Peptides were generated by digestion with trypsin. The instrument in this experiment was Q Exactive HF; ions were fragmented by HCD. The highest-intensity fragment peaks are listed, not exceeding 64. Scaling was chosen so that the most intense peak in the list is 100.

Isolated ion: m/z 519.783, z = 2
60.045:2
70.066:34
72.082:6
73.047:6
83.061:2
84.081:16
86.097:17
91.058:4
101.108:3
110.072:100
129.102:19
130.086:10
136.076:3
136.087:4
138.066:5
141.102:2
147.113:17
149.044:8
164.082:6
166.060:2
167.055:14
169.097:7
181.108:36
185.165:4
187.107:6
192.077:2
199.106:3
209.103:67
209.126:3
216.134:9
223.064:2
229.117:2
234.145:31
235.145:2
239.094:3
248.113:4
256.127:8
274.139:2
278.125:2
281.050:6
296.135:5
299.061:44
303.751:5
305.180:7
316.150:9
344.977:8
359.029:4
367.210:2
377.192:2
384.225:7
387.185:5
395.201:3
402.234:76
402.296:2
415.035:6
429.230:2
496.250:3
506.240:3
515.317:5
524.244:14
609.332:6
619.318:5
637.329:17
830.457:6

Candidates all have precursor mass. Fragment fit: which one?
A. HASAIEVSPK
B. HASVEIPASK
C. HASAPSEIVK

HASVEIPASK, choice B. b and y ion matches: 4 for A, 11 for B and 4 for C.

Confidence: firm
Annotated peaks: 60.045 imm S, 70.066 imm P, 72.082 imm V, 84.081 imm K-NH3, 86.097 imm L/I, 101.108 imm K, 110.072 imm H, 129.102 y1-H2O+, 130.086 y1-NH3+, 141.102 internal PA-CO, 147.113 y1+, 169.097 internal PA, 181.108 a2+, 187.107 internal SV, 209.103 b2+, 216.134 y2-H2O+, 229.117 internal VE, 234.145 y2+, 256.127 internal PAS, 278.125 b3-H2O+, 296.135 b3+, 305.180 y3+, 316.150 internal SVE, 367.210 a4+, 377.192 b4-H2O+, 384.225 y4-H2O+, 387.185 internal ASVE, 395.201 b4+, 402.234 y4+, 496.250 a5+, 506.240 b5-H2O+, 515.317 y5+, 524.244 b5+, 609.332 a6+, 619.318 b6-H2O+, 637.329 b6+, 830.457 y8+